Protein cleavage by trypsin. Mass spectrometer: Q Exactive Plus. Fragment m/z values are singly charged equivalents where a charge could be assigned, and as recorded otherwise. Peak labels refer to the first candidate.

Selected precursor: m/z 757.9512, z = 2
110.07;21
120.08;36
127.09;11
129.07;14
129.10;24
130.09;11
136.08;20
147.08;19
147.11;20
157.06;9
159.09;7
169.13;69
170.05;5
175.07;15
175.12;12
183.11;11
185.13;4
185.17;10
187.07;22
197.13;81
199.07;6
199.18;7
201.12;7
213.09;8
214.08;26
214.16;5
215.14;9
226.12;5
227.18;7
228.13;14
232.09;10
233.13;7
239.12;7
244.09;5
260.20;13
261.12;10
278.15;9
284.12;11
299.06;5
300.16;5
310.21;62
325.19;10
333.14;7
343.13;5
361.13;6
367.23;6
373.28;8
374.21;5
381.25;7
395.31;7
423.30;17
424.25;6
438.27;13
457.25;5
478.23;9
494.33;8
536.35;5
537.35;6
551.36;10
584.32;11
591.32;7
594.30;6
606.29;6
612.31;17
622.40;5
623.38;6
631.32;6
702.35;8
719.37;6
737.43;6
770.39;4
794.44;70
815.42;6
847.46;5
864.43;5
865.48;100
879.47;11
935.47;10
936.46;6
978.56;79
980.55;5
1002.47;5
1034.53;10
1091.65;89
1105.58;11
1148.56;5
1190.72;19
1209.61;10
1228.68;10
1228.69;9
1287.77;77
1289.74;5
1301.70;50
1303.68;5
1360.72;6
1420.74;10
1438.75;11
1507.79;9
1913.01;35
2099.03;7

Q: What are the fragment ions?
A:
- 129.07: b2+
- 129.10: y1-H2O+
- 130.09: y1-NH3+
- 136.08: immonium Y
- 147.11: y1+
- 228.13: b3+
- 260.20: y2+
- 310.21: int. PVL
- 325.19: b4+
- 367.23: int. AVPV
- 373.28: y3+
- 423.30: int. PVLL
- 424.25: b5+
- 478.23: int. NSYL
- 494.33: int. PVLLA
- 536.35: y4+
- 537.35: b6+
- 551.36: int. PVLLAG
- 623.38: y5+
- 737.43: y6+
- 794.44: y7+
- 847.46: y8-H2O+
- 865.48: y8+
- 978.56: y9+
- 1091.65: y10+
- 1190.72: y11+
- 1287.77: y12+

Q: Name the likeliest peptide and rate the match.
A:
- GAVPVLLAGNSYLLK 0.99

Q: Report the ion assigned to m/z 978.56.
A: It is y9+ at m/z 978.56: the last 9 residues (LAGNSYLLK), charge 1+.

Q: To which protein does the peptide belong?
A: Succinate-semialdehyde dehydrogenase (sad, A0A7H8UGU0), residues 144 to 158.

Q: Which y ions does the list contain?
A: y1, y2, y3, y4, y5, y6, y7, y8, y9, y10, y11 and y12.